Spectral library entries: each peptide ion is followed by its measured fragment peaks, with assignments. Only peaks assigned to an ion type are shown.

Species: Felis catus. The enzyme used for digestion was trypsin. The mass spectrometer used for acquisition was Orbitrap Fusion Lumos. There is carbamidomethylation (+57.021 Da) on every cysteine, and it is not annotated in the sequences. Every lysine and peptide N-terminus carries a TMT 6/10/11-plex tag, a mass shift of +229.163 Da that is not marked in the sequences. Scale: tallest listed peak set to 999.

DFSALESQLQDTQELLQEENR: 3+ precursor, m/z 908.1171
101.070 [85] (imm Q);
102.054 [99] (imm E);
175.118 [107] (y1);
199.071 [67] (int ES-H2O);
216.097 [178] (int SQ);
217.081 [41] (int ES);
230.113 [61] (int TQ);
242.149 [92] (int QL);
243.133 [70] (int LE);
244.092 [56] (int QD);
258.108 [95] (int QE);
272.134 [69] (y2-NH3);
289.161 [236] (y2);
327.129 [127] (int ESQ-H2O);
345.140 [70] (int ESQ);
345.196 [87] (b1);
357.176 [51] (int LQD);
359.155 [47] (int TQE);
418.203 [165] (y3);
474.182 [50] (int DTQE);
492.264 [81] (b2);
547.245 [274] (y4);
561.285 [40] (b3-H2O);
579.296 [226] (b3);
622.338 [108] (a4);
632.323 [72] (b4-H2O);
650.333 [999] (b4);
657.293 [100] (y5-H2O);
658.279 [90] (y5-NH3);
675.304 [381] (y5);
735.422 [83] (a5);
763.416 [815] (b5);
788.387 [446] (y6);
864.464 [74] (a6);
892.458 [784] (b6);
901.470 [340] (y7);
961.479 [146] (b7-H2O);
979.489 [265] (b7);
1012.503 [44] (y8-H2O);
1030.512 [295] (y8);
1079.552 [80] (a8);
1089.537 [177] (b8-H2O);
1107.547 [410] (b8);
1141.544 [83] (y9-NH3);
1158.570 [154] (y9);
1220.630 [195] (b9);
1259.617 [193] (y10);
1348.689 [73] (b10);
1356.634 [42] (y11-H2O);
1357.625 [55] (y11-NH3);
1374.642 [227] (y11);
1463.712 [41] (b11);
1485.677 [68] (y12-NH3);
1502.700 [135] (y12)
Confidence in the match: 99%

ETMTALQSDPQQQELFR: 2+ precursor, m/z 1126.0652
101.071 [29] (imm Q);
175.118 [137] (y1);
230.170 [156] (tag ion);
322.186 [52] (y2);
331.217 [109] (a1);
359.212 [228] (b1);
432.265 [69] (a2);
435.269 [77] (y3);
460.260 [189] (b2);
482.234 [62] (int PQQQ);
563.304 [56] (a3);
591.300 [197] (b3);
692.347 [143] (b4);
735.386 [63] (a5);
745.376 [76] (b5-H2O);
763.385 [246] (b5);
876.468 [142] (b6);
1028.511 [66] (y8-NH3);
1045.539 [925] (y8);
1046.542 [999] (y8 iso1);
1117.559 [76] (p-NH3++);
1206.582 [327] (b9);
1247.604 [57] (y10)
Confidence in the match: 99%

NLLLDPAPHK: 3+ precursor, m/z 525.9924
110.071 [142] (imm H);
230.169 [445] (tag ion);
257.170 [565] (y2++);
305.696 [992] (y3++);
341.214 [100] (y4++);
344.211 [116] (b1);
376.274 [739] (y1);
389.740 [212] (y5++);
429.301 [84] (a2);
457.295 [258] (b2);
513.332 [275] (y2);
570.378 [342] (b3);
610.383 [428] (y3);
683.462 [140] (b4);
798.488 [999] (b5)
Confidence in the match: 99%

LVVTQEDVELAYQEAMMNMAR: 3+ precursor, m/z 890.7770
101.071 [117] (imm Q);
102.054 [106] (imm E);
136.075 [327] (imm Y);
175.118 [232] (y1);
212.102 [177] (int TQ-H2O);
229.117 [102] (int VE);
230.113 [125] (int TQ);
230.170 [434] (tag ion);
245.077 [116] (int ED);
292.127 [109] (int YQ);
315.260 [92] (a1);
442.323 [273] (b2);
474.215 [112] (y4-NH3);
541.390 [498] (b3);
622.278 [217] (y5);
642.437 [299] (b4);
753.320 [259] (y6);
770.494 [365] (b5);
824.354 [315] (y7);
899.534 [259] (b6);
953.398 [450] (y8);
1014.564 [999] (b7);
1081.455 [313] (y9);
1113.638 [183] (b8);
1242.673 [436] (b9);
1244.518 [395] (y10);
1315.557 [237] (y11);
1355.765 [123] (b10);
1428.649 [131] (y12)
Confidence in the match: 99%

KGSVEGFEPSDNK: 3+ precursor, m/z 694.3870
120.080 [119] (imm F);
185.091 [64] (int PS);
230.170 [699] (tag ion);
376.275 [298] (y1);
395.218 [317] (y5++);
415.777 [71] (b4++);
480.300 [407] (b5++);
490.318 [444] (y2);
508.810 [442] (b6++);
582.344 [356] (b7++);
605.346 [150] (y3);
646.865 [784] (b8++);
688.714 [205] (p-NH3+++);
692.377 [298] (y4);
789.428 [999] (y5);
796.422 [242] (b11++);
918.471 [101] (y6);
1016.617 [200] (b6);
1292.725 [166] (b8)
Confidence in the match: 99%